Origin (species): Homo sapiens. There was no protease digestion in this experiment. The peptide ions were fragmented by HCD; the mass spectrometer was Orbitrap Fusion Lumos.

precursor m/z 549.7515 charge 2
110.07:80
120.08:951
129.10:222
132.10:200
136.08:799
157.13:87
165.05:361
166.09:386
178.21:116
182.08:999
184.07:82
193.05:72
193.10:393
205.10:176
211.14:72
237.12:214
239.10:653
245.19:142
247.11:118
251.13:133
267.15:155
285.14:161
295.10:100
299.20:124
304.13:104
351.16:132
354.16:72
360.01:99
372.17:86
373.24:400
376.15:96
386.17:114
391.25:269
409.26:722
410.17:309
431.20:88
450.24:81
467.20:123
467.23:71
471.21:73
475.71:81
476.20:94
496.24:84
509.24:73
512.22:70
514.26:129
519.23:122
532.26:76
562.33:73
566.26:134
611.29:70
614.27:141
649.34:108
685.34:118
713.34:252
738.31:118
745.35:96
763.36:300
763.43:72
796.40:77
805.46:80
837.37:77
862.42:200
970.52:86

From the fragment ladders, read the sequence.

The 2+ precursor at m/z 549.7515 corresponds to a neutral mass of 1097.488 Da.

y ladder from the C-terminus, baseline water + proton = 19.018:
y1 182.08: +163.06 = Y
y2 239.10: +57.02 = G
y3 386.17: +147.07 = F
Gap between the last y ion and the whole peptide (MH+): 712.33 = a gap, left open

Take a proton (1.007) as the start and read the b series from the N-terminus:
b? 410.17: +409.16 = a gap, left open
b? 509.24: +99.07 = V
b? 566.26: +57.02 = G
b? 713.34: +147.08 = F
Remaining mass between the last b ion and MH+ - H2O: 367.15 = a gap, left open

Sequence with mass gaps: [gap 409.16]VGFFGY.

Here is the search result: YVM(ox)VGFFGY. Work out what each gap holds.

409.16: YVM(ox), 409.167 by calculation
Peptide mass: 1097.489 Da (calculated).

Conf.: 99%
Ions assigned: y(1) at 182.08 | y(2) at 239.10 | y(3) at 386.17 | b(3) at 410.17 | b(4) at 509.24 | b(5) at 566.26 | b(6) at 713.34 | b(6)-CH4SO at 649.34 | b(7)-CH4SO at 796.40 | a(6) at 685.34 | internal M(ox)VG at 304.13 | immonium F at 120.08 | immonium Y at 136.08
Likely co-fragmented peptide: FHSFPFVAF, 2+, precursor 549.77. Ions: y(1) at 166.09 | y(2) at 237.12 | b(2) at 285.14 | b(3) at 372.17 | b(4) at 519.23 | b(6) at 763.36 | b(7) at 862.42